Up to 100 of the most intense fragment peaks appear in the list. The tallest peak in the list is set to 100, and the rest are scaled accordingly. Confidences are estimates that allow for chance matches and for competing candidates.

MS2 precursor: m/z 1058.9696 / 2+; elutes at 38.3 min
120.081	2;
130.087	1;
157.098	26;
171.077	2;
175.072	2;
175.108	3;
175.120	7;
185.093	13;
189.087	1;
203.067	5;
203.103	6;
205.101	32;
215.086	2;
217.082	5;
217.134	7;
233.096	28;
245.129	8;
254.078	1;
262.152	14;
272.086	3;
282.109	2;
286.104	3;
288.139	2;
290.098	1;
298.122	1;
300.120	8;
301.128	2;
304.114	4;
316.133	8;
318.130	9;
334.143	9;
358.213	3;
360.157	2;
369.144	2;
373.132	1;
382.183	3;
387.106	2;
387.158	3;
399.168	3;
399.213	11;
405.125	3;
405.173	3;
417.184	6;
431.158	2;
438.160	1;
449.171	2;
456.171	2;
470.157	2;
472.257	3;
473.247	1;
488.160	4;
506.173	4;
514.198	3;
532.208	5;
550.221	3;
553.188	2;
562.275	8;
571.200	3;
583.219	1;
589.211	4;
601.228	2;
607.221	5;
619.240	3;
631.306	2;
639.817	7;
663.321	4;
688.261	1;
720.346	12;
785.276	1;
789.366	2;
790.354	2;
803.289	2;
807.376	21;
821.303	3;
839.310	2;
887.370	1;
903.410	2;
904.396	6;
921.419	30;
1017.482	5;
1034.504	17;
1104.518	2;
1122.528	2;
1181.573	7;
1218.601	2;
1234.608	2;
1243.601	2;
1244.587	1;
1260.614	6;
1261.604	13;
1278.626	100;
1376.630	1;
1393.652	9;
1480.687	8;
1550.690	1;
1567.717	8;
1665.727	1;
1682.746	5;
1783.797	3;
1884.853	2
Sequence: TMTTN[Deamidated]SSDPFLNSGTYHSR, probability 0.99
Elemental formula: C88H133N25O34S; Intensity explained: 83%; Bond coverage: 17 of 18
Peak identities: immonium F at 120.081 | internal-SS at 175.072 | internal-TT-CO at 175.108 | y1 at 175.120 | internal-TT-H2O at 185.093 | internal-TN[Deamidated]-CO at 189.087 | internal-N[Deamidated]S at 203.067 | internal-TT at 203.103 | a2 at 205.101 | b2-H2O at 215.086 | internal-TN[Deamidated] at 217.082 | internal-PF-CO at 217.134 | b2 at 233.096 | internal-PF at 245.129 | y2 at 262.152 | internal-SDP-H2O at 282.109 | internal-TN[Deamidated]S-H2O at 286.104 | internal-N[Deamidated]SS at 290.098 | internal-SDP at 300.120 | internal-YH at 301.128 | internal-TN[Deamidated]S at 304.114 | b3-H2O at 316.133 | internal-TTN[Deamidated] at 318.130 | b3 at 334.143 | internal-PFL at 358.213 | internal-DPF at 360.157 | y3-NH3 at 382.183 | y3 at 399.213 | internal-N[Deamidated]SSD at 405.125 | b4-H2O at 417.184 | internal-MTTN[Deamidated] at 449.171 | internal-PFLN at 472.257 | b5-H2O at 532.208 | b5 at 550.221 | y4 at 562.275 | b6-H2O at 619.240 | y11-NH3++ at 631.306 | y11++ at 639.817 | y5 at 663.321 | y6 at 720.346 | y7-H2O at 789.366 | y7-NH3 at 790.354 | y7 at 807.376 | b8-H2O at 821.303 | b8 at 839.310 | y8-H2O at 903.410 | y8-NH3 at 904.396 | y8 at 921.419 | y9-NH3 at 1017.482 | y9 at 1034.504 | y10 at 1181.573 | y11-H2O at 1260.614 | y11-NH3 at 1261.604 | y11 at 1278.626 | y12-NH3 at 1376.630 | y12 at 1393.652 | y13 at 1480.687 | y14-NH3 at 1550.690 | y14 at 1567.717 | y15-NH3 at 1665.727 | y15 at 1682.746 | y16 at 1783.797 | y17 at 1884.853

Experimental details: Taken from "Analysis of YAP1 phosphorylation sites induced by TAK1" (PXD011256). The sample comes from Homo sapiens. Recorded for this sample: strain: HEK293T; material: cells; genotype: Flag-YAP with HA-TAK1 overexpression; extract: anti-Flag immunoprecipitate (YAP). Peptides were produced with trypsin as the protease. Run on LTQ Orbitrap Elite, fragmented with HCD.